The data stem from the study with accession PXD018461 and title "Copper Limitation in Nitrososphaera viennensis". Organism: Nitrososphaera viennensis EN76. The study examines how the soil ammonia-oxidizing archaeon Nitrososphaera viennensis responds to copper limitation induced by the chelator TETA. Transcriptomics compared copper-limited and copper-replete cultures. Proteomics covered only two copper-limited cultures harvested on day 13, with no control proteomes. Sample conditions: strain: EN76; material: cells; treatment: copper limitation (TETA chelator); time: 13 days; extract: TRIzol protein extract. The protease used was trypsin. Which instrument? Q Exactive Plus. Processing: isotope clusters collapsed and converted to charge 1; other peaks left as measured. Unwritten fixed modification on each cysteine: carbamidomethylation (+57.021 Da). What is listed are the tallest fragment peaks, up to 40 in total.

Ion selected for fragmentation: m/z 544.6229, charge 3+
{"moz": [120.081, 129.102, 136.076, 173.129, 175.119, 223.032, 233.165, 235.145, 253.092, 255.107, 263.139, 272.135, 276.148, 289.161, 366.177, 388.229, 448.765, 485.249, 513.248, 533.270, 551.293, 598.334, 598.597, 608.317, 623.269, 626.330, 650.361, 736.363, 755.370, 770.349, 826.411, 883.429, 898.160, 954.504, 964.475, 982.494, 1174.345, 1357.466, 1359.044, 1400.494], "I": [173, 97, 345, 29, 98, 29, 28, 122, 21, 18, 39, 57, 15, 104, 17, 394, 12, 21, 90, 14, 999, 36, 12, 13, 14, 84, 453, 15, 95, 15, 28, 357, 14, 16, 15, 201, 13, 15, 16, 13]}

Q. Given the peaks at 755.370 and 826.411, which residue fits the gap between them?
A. The gap is 71.041, which matches alanine (A), residue mass 71.037.

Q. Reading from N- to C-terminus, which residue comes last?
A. It is arginine (R).

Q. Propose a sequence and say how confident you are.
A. FLDHIEAGVVYVNR 99%

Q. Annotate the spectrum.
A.
mz,ion
175.119,y1
289.161,y2
388.229,y3
551.293,y4
276.148,y4++
650.361,y5
513.248,b4
626.330,b5
755.370,b6
826.411,b7
883.429,b8
982.494,b9
272.135,y2-NH3
608.317,b5-H2O
233.165,a2
485.249,a4
598.334,a5
954.504,a9
235.145,internal VY-CO
253.092,internal DH
263.139,internal VY
366.177,internal LDH
120.081,immonium F
136.076,immonium Y

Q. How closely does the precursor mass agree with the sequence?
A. The m/z should be 544.6229 in theory, so the error is +0.1 ppm.

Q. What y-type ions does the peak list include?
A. y1, y2, y3, y4 and y5.

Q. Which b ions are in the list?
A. b4, b5, b6, b7, b8 and b9.